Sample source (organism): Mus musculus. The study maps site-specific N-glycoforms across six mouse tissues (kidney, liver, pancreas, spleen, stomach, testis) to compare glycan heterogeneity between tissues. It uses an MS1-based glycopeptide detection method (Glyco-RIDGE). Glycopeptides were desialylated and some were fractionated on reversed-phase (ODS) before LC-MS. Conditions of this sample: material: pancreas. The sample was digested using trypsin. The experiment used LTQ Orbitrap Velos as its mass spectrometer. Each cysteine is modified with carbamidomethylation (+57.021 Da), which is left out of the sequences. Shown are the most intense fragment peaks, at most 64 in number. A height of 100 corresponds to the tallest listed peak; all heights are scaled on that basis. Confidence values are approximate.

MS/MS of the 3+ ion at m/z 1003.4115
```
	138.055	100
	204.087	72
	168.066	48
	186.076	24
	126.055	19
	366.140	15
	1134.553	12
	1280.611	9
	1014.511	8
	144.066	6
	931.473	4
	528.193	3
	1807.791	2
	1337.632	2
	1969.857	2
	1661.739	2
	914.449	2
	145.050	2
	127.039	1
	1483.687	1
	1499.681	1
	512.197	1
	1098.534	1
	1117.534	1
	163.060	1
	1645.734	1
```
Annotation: none made
Assignment: no peptide assigned